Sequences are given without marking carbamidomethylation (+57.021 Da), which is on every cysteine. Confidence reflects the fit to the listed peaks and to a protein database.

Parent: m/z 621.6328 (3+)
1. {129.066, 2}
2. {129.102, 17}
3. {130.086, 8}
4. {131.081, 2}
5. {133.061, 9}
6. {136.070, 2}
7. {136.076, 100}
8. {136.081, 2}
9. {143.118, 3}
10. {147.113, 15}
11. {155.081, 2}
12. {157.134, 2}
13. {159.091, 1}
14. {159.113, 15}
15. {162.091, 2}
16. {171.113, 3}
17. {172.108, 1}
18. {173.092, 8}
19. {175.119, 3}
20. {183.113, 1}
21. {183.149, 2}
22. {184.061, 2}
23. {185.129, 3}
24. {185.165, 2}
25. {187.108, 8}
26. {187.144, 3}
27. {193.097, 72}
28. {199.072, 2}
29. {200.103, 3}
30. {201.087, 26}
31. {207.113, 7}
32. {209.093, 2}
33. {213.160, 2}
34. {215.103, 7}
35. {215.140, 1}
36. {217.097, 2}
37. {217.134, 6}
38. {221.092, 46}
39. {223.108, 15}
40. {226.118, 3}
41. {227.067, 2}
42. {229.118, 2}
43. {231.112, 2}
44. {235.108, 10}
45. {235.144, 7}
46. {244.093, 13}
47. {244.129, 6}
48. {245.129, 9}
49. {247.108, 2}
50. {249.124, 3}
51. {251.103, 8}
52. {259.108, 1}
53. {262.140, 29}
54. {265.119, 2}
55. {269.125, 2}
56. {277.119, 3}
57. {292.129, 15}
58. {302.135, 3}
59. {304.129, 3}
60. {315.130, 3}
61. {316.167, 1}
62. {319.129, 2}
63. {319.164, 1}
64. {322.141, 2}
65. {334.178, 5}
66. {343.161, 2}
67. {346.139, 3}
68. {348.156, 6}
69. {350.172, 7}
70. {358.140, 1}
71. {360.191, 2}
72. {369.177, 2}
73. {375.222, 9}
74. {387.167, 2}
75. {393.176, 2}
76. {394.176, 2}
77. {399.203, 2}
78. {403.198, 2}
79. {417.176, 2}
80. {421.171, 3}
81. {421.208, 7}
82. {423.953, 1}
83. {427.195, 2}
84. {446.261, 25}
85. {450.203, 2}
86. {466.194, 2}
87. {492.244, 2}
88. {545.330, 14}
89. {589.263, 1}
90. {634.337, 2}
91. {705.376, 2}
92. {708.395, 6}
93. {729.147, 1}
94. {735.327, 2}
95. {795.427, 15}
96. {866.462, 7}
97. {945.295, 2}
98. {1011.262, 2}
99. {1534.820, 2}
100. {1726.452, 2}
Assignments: {"136.076": "imm. Y", "193.097": "a2", "221.092": "b2", "262.140": "y2", "201.087": "int(AE)", "446.261": "y4", "129.102": "y1-H2O", "795.427": "y7", "159.113": "int(SV-CO)", "147.113": "y1", "292.129": "b3", "223.108": "int(SY-CO)", "545.330": "y5", "244.093": "int(DQ)", "235.108": "int(YA)", "375.222": "y3", "130.086": "y1-NH3", "251.103": "int(SY)", "187.108": "int(SV)", "173.092": "int(AE-CO)", "421.208": "int(ASYV)", "215.103": "int(VD)", "350.172": "int(SYV)", "207.113": "int(YA-CO)", "866.462": "y8", "708.395": "y6", "244.129": "y2-H2O", "348.156": "int(AEF)", "334.178": "int(FSV)", "421.171": "b4", "304.129": "int(ASY-H2O)", "249.124": "int(EF-CO)", "302.135": "int(SVD)", "315.130": "int(DQA)", "171.113": "int(VA)", "143.118": "int(VA-CO)", "200.103": "int(QA)", "277.119": "int(EF)", "185.129": "int(AL)", "393.176": "a4", "157.134": "int(AL-CO)", "229.118": "int(LD)", "322.141": "int(ASY)", "343.161": "int(VDQ)", "316.167": "int(FSV-H2O)", "172.108": "int(QA-CO)", "259.108": "int(EF-H2O)"}
Call: GYAEFSVDQASYVALDK
P(correct): 0.99
Other contenders: n/a
Mods: none
Theoretical neutral mass: 1861.8734 Da
Error: +1.7 ppm
Neutral mass: 1861.877 Da

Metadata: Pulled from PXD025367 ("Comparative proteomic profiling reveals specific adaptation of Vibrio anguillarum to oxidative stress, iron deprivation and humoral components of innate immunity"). Recorded for this sample: organism: Vibrio anguillarum. Proteins were cut into peptides with trypsin. These are HCD spectra acquired on Q Exactive.